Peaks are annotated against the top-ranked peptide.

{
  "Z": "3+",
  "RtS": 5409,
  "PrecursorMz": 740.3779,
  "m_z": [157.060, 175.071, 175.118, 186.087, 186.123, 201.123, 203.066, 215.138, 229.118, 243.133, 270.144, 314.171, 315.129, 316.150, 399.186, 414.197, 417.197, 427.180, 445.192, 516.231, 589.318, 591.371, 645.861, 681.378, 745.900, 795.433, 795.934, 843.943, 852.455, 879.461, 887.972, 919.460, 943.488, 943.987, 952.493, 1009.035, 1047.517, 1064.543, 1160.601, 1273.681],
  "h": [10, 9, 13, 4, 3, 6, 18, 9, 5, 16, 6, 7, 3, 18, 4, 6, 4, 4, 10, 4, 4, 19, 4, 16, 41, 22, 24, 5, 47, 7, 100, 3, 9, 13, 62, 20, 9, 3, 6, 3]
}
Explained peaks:
  175.118 y1
  591.371 y4
  1064.543 y8
  589.318 y9²⁺
  645.861 y10²⁺
  681.378 y11²⁺
  745.900 y12²⁺
  795.433 y13²⁺
  852.455 y14²⁺
  887.972 y15²⁺
  952.493 y16²⁺
  1009.035 y17²⁺
  203.066 b2
  316.150 b3
  445.192 b4
  516.231 b5
  919.460 y7-NH3
  1047.517 y8-NH3
  1160.601 y9-NH3
  1273.681 y10-NH3
  843.943 y14-NH3²⁺
  879.461 y15-NH3²⁺
  943.488 y16-H2O²⁺
  943.987 y16-NH3²⁺
  427.180 b4-H2O
  175.071 a2
  417.197 a4
  186.087 internal-AN
  201.123 internal-DL-CO
  215.138 internal-LE-CO
  229.118 internal-DL
  243.133 internal-LE
  314.171 internal-LEA
  315.129 internal-EAN
  414.197 internal-EANV
  795.934 y13²⁺ iso1
Leading candidate: SDLEANVEALIQETDFLRR
Estimated probability: 0.99
Monoisotopic mass: 2218.1230 Da; Matched intensity: 96%; Bond coverage: 12 of 18; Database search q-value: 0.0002

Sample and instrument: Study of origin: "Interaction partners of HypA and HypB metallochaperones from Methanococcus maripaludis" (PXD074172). Species of origin: Methanococcus maripaludis. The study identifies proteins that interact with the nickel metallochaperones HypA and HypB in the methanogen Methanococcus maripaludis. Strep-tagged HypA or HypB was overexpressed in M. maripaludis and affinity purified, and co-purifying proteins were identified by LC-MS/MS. Sample conditions: material: Strep-Tactin affinity-purified protein complexes. The enzyme used for digestion was trypsin. MS used: Orbitrap Fusion Lumos.